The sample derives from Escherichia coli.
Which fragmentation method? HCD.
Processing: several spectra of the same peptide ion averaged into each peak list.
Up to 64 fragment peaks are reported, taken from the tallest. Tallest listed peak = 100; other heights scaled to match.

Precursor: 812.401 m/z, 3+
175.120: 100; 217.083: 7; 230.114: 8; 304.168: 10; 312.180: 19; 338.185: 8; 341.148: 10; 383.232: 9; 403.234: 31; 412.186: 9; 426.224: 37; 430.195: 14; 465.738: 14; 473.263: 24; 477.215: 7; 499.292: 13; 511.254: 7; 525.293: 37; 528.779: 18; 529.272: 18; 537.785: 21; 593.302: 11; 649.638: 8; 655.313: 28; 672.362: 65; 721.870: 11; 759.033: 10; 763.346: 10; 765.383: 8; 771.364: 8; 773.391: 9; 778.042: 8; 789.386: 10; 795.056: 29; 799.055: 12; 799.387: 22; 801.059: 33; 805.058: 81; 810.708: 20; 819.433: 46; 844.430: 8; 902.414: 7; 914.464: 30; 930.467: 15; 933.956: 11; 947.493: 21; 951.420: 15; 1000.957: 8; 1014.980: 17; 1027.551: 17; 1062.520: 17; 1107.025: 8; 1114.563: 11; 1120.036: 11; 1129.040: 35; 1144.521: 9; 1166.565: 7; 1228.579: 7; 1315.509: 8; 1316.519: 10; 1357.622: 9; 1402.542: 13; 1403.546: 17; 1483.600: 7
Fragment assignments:
- y1, 175.12
- y5, 672.36
- y6, 819.43
- y3, 426.22
- y4, 525.29
- y7, 947.49
- y2, 312.18
- y8, 1062.52
- y7-NH3, 930.47
- y7-NH3^2+, 465.74
- int. AAS, 230.11
Peptide: RAASEAVKDAALSCDQFFVNHR
Chance of being right: 0.90
Also possible: -
Calculated mass: 2434.1812 Da
Source protein: Small ribosomal subunit protein uS2 (rpsB, P0A7V0)
Residues: 74-95
Protein's organism: Escherichia coli
Residues the ladder does not order: R1-C14